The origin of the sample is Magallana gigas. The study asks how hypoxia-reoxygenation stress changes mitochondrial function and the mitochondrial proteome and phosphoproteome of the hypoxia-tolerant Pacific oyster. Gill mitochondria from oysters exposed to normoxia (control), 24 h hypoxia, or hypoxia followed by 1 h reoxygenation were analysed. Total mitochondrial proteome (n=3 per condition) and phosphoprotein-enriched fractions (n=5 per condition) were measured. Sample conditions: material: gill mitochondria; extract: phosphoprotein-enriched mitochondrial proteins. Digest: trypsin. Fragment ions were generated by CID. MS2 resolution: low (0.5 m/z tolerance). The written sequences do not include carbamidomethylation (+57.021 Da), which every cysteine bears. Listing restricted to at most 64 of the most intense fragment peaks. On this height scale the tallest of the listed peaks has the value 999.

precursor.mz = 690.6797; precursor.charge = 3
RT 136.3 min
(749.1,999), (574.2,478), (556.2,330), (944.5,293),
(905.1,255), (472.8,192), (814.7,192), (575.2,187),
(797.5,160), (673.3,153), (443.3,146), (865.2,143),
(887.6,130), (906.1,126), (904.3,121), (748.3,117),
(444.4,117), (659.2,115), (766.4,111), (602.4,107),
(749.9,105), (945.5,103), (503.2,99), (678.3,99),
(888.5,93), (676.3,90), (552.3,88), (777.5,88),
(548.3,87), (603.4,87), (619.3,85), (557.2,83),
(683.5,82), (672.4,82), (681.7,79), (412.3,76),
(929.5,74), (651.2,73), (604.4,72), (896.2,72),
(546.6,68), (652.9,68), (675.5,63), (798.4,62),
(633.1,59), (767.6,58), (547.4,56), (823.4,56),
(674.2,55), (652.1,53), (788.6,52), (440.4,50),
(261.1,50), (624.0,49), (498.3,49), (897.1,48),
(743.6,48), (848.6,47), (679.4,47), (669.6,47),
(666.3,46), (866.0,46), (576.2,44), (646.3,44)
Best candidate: (pyro)-QMVTMIPGDGIGPEISQSVK (0.90)
Modifications: cyclisation to pyroglutamate on the N-terminus | Theoretical neutral mass: 2069.0173 Da | Precursor error: -0.0 ppm | Explained intensity: 49% | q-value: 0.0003
Matched peaks:
(749.1,999) (y(15)(2+)), (574.2,478) (b(5)), (556.2,330) (b(5)-H2O), (944.5,293) (y(9)),
(905.1,255) (n/a), (472.8,192) (y(9)(2+)), (814.7,192) (y(16)(2+)), (575.2,187) (b(5) M+1),
(797.5,160) (n/a), (673.3,153) (n/a), (443.3,146) (b(4) or y(4)-H2O), (865.2,143) (y(17)(2+)),
(887.6,130) (y(8)), (906.1,126) (n/a), (904.3,121) (n/a), (748.3,117) (n/a),
(444.4,117) (n/a), (659.2,115) (n/a), (766.4,111) (b(7)-H2O), (602.4,107) (n/a),
(749.9,105) (n/a), (945.5,103) (y(9) M+1), (503.2,99) (n/a), (678.3,99) (n/a),
(888.5,93) (y(8) M+1), (676.3,90) (n/a), (552.3,88) (n/a), (777.5,88) (n/a),
(548.3,87) (y(5)), (603.4,87) (n/a), (619.3,85) (n/a), (557.2,83) (b(5)-H2O M+1),
(683.5,82) (n/a), (672.4,82) (n/a), (681.7,79) (n/a), (412.3,76) (n/a),
(929.5,74) (n/a), (651.2,73) (n/a), (604.4,72) (n/a), (896.2,72) (n/a),
(546.6,68) (n/a), (652.9,68) (n/a), (675.5,63) (n/a), (798.4,62) (n/a),
(633.1,59) (n/a), (767.6,58) (n/a), (547.4,56) (n/a), (823.4,56) (b(8)-H2O),
(674.2,55) (n/a), (652.1,53) (n/a), (788.6,52) (n/a), (440.4,50) (n/a),
(261.1,50) (n/a), (624.0,49) (n/a), (498.3,49) (n/a), (897.1,48) (n/a),
(743.6,48) (n/a), (848.6,47) (n/a), (679.4,47) (n/a), (669.6,47) (n/a),
(666.3,46) (n/a), (866.0,46) (n/a), (576.2,44) (n/a), (646.3,44) (n/a)